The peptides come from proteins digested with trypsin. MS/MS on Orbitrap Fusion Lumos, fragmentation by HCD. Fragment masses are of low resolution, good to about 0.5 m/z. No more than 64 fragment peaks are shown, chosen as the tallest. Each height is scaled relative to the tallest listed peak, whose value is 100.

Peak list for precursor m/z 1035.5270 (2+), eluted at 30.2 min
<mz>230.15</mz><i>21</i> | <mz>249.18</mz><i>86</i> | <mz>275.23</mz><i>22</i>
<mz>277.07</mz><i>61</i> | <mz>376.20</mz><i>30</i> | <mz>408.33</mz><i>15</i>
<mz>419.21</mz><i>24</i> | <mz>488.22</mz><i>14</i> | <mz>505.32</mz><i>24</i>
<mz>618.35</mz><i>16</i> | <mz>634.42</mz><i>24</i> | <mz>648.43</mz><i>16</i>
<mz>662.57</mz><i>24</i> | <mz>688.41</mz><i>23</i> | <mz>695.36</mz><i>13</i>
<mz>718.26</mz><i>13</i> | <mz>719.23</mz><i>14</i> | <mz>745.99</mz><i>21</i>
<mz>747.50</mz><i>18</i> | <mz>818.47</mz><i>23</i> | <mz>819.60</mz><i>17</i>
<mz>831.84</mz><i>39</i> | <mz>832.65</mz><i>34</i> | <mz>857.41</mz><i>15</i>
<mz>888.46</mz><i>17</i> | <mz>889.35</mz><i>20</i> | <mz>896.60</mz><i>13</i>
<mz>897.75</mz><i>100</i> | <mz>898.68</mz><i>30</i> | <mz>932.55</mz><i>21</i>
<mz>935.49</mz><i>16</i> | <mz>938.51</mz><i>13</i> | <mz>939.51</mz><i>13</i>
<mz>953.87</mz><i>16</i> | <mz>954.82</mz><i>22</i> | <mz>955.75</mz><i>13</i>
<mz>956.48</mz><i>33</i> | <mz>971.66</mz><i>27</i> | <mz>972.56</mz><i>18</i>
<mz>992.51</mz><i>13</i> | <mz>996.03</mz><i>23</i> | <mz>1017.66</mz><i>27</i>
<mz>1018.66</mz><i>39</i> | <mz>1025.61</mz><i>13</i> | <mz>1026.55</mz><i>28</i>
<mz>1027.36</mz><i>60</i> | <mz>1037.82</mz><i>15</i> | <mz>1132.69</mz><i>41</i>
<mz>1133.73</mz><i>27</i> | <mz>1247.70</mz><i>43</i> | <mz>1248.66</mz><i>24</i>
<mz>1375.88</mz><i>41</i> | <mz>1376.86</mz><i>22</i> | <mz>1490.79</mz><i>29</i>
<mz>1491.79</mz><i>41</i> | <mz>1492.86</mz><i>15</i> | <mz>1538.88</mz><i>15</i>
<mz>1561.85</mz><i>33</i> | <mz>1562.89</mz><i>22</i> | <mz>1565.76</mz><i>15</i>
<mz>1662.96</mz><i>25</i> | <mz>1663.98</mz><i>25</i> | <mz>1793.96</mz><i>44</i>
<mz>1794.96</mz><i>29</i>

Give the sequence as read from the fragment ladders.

Precursor m/z = 1035.5270, charge = 2+, neutral mass = 2069.039 Da.

y ladder, starting at 19.018 for water plus a proton, read from the C-terminus:
y2 275.23: +256.21 = a gap consistent with K/Q + K/Q
y3 376.20: +100.97 = T
y4 505.32: +129.12 = E
y5 634.42: +129.10 = E
y6 747.50: +113.08 = L/I
y7 818.47: +70.97 = A
y8 932.55: +114.08 = N
y10 1132.69: +200.14 = maybe A + E, or C + P, or L/I + S, or T + V; order not shown
y11 1247.70: +115.01 = D
y12 1375.88: +128.18 = K/Q
y13 1490.79: +114.91 = D
y14 1561.85: +71.06 = A
y15 1662.96: +101.11 = T
y16 1793.96: +131.00 = M
Delta mass, final y ion to intact peptide (MH+): 276.09 = maybe E + F, or E + M(+15.99), or L/I + Y; order not shown

b ladder, starting at 1.007 for a proton, read from the N-terminus:
b2 277.07: +276.06 = maybe E + F, or E + M(+15.99), or L/I + Y; order not shown
b3 408.33: +131.26 = M
b 695.36: +287.03 = maybe M + R, or T + W; order not shown
b 938.51: +243.15 = maybe D + K/Q, or E + N, or G + W, or R + S; order not shown
b 1025.61: +87.10 = S
b 1565.76: +540.15 = a gap that this step does not resolve

Given the precursor mass, the b ion at 1025.61 and the y ion at 932.55 break bonds that are 112.89 apart: L/I

Result: [276.06 Da]MTAD(K/Q)DSLNALEET[256.21 Da], incomplete where a mass is shown. Mass does not tell L from I, so L stands for either.

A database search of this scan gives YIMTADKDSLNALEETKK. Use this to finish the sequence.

The gap of 276.06 is YI, calculated 276.147.
The gap of 256.21 is KK, calculated 256.190.
Peptide mass: 2069.035 Da (calculated).

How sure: 0.99
Peaks accounted for: y16++ 897.75, a2 249.18, b2 277.07, y16 1793.96, y11 1247.70, y10 1132.69, y12 1375.88, y15++ 831.84, y14 1561.85, y3 376.20, y13 1490.79, y16 iso1 1794.96, precursor-H2O++ 1026.55, y10 iso1 1133.73, y15 iso1 1663.98, y15 1662.96, b12++ 662.57, y11 iso1 1248.66, y5 634.42, y4 505.32, y7 818.47, y12++ 688.41, y14 iso1 1562.89, y2 275.23, y12 iso1 1376.86, y13++ 745.99, y8 932.55, y6 747.50, y16-H2O++ 888.46, b3 408.33, b14 1565.76, b6 695.36, b8 938.51, b9 1025.61